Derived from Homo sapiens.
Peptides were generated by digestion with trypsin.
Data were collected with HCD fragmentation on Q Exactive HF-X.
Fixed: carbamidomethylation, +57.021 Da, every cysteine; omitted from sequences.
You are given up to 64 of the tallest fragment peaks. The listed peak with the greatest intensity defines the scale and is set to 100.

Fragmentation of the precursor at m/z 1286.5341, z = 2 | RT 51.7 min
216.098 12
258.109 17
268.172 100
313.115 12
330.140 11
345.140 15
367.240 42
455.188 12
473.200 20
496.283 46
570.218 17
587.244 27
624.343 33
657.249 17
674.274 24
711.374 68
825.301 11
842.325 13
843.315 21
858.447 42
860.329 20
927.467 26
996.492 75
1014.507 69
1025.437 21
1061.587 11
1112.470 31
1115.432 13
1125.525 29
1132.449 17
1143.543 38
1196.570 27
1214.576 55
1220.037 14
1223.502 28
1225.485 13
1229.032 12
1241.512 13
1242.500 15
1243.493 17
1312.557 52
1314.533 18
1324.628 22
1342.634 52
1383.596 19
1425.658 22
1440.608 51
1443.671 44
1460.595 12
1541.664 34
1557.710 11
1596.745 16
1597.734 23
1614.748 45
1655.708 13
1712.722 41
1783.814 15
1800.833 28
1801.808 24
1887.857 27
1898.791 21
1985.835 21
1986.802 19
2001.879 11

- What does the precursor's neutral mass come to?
  The m/z less the proton mass (1.00728), all multiplied by 2, is 2571.054 Da.

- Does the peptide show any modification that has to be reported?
  Yes. On the peptide: phosphorylation on S18 and a heavy SILAC label on R25.

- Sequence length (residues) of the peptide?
  25 amino acid residues.

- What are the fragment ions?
  216.098 int SQ
258.109 b3
268.172 y2
330.140 int SQN
345.140 b4
367.240 y3
455.188 b5-H2O
473.200 b5
496.283 y4
570.218 b6-NH3
587.244 b6
624.343 y5
657.249 b7-NH3
674.274 b7
711.374 y6
842.325 b9-H2O
843.315 b9-NH3
858.447 y7
860.329 b9
927.467 y8-H3PO4
1014.507 y9-H3PO4
1025.437 y8
1112.470 y9
1115.432 b12-NH3
1132.449 b12
1143.543 y10-H3PO4
1214.576 y11-H3PO4
1223.502 y10-H2O
1241.512 y10
1242.500 b14-H2O
1243.493 b14-NH3
1312.557 y11
1314.533 b15-NH3
1342.634 y13-H3PO4
1383.596 y12
1440.608 y13
1443.671 y14-H3PO4
1460.595 b16
1541.664 y14
1557.710 y15-H3PO4
1614.748 y16-H3PO4
1655.708 y15
1712.722 y16
1800.833 y18-H3PO4
1887.857 y19-H3PO4
1898.791 y18
1985.835 y19
2001.879 y20-H3PO4

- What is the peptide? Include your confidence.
  AADSQNSGEGNTGAAESS(ph)FSQEVSR(+6)
Probability: 98%

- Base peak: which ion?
  The ion y2 accounts for m/z 268.172: the last 2 residues (SR), charge 1+.

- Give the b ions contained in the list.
  b3, b4, b5, b6, b7, b9, b12 and b16.

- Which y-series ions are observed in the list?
  y2, y3, y4, y5, y6, y7, y8, y9, y10, y11, y12, y13, y14, y15, y16, y18 and y19.